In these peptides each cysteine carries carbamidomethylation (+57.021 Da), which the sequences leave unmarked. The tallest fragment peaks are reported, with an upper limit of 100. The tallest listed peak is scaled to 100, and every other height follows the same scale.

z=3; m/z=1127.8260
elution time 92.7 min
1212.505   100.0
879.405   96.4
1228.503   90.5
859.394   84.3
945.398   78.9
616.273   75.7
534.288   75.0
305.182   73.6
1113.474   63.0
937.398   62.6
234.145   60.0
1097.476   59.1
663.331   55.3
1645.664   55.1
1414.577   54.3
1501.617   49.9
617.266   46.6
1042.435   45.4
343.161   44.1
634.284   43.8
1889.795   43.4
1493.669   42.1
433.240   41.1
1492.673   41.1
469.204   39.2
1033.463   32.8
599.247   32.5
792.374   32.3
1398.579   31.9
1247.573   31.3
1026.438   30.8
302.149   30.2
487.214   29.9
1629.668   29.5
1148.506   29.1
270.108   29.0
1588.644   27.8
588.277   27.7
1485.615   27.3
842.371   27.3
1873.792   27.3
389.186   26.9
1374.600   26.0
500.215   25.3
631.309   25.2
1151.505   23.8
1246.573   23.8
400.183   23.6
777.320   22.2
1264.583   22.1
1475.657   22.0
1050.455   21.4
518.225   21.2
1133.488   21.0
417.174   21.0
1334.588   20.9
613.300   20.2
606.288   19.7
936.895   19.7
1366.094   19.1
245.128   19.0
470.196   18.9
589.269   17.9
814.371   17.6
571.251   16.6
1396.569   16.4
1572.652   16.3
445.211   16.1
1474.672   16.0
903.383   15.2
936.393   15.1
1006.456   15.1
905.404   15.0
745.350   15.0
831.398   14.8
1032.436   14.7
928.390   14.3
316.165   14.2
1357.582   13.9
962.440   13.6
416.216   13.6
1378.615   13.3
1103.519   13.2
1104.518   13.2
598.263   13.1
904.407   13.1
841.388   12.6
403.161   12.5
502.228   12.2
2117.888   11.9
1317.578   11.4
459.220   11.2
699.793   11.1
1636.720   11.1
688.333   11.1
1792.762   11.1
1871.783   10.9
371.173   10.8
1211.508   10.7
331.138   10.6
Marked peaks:
  234.145 y2 +SK
  305.182 y3 +A
  433.240 y4 +Q
  534.288 y5 +T
  663.331 y6 +E
  792.374 y7 +E
  879.405 y8 +S
  1042.435 y9 +M[Dioxidation]
  1113.474 y10 +A
  1228.503 y11 +D
  1414.577 y12 +W
  1501.617 y13 +S
  1588.644 y14 +S
  1645.664 y15 +G
  1889.795 y17 +PF
  945.398 y17(2+)
  2117.888 y20 +GGN
  1374.600 y26(2+)
  343.161 b3 +NVE
  400.183 b4 +G
  487.214 b5 +S
  634.284 b6 +F
  903.383 b9 +PGD
  1050.455 b10 +F
  1151.505 b11 +T
  1264.583 b12 +L
  1378.615 b14 +GG
  1492.673 b15 +N
  416.216 y4-17
  1396.569 y12-18
  1871.783 y17-18
  936.393 y17-18(2+)
  469.204 b5-18
  616.273 b6-18
  1032.436 b10-18
  1133.488 b11-18
  1246.573 b12-18
  1474.672 b15-18
  1475.657 b15-17
  459.220 a5
  606.288 a6
  245.128 int. FP
  270.108 int. PGD
  302.149 int. FPG
  417.174 int. FPGD
  518.225 int. PGDFT
  631.309 int. PGDFTL
  936.895 y17-18(2+) M+1
  1247.573 b12-18 M+1
  1493.669 b15 M+1
Putative IDs:
- NVEGSFPGDFTLGGNPFGSSWDAM[Dioxidation]SEETQASK [90%]
Modified residues: dioxidation on M24
Molecular formula: C145H209N37O55S
Precursor error: +4.3 ppm
Intensity explained: 60%
Backbone bonds with an ion: 24 of 31
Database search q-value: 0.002
Residues whose order the peaks leave open: N1-E3, P7-D9, P16-F17, S31-K32

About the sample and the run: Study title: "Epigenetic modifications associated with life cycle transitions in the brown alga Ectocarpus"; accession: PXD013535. Sample from Ectocarpus siliculosus. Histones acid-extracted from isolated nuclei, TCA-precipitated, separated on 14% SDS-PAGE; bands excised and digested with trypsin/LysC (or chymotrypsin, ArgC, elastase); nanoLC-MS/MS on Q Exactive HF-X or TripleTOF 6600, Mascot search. The sample: strain: Ec32; material: histones from isolated nuclei; extract: acid-extracted histones, SDS-PAGE gel band, protease digest. The proteins were cleaved with trypsin. Measured on Q Exactive HF-X (HCD).